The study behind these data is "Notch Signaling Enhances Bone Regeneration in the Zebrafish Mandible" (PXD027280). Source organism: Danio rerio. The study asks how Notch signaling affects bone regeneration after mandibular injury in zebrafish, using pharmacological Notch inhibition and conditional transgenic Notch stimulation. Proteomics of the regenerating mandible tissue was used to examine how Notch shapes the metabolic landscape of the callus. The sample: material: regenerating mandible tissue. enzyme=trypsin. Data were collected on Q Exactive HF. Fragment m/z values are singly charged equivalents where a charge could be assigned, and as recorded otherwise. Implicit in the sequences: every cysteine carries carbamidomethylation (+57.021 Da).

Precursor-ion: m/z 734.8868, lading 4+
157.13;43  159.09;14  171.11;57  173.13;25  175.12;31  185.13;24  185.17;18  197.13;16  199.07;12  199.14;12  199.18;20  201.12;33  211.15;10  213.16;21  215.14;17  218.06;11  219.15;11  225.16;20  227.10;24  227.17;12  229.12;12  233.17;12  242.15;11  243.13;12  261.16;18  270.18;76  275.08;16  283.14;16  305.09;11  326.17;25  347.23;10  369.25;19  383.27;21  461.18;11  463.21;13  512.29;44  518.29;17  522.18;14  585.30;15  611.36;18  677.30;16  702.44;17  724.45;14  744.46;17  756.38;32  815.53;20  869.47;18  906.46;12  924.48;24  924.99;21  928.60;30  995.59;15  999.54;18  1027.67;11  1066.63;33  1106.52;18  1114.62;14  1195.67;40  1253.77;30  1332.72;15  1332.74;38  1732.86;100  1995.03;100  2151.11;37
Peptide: VAVVLSGCGVFDGTEIHEASAILVHLSR (99%)
Modified residues: only the fixed ones
Monoisotopic mass: 2935.5226 Da
Error: -1.5 ppm
Backbone bonds with an ion: 14 of 27
From protein: Glutamine amidotransferase-like class 1 domain-containing protein 3, mitochondrial (gatd3, F1QCN0)
Protein positions: 39-66
Species: Danio rerio
Order taken from the database: V1-A2, L5-C8, G9-V10, D12-I16, S20-I22, H25-S27
Peak annotations: 1995.03 y18; 270.18 b3; 171.11 b2; 512.29 y4; 1195.67 y11; 1332.74 y12; 2151.11 y20; 1066.63 y10; 175.12 y1; 924.48 y17^2+; 369.25 b4; 611.36 y5; 275.08 int GCG; 995.59 y9; 724.45 y6; 305.09 int SGC; 242.15 y6^3+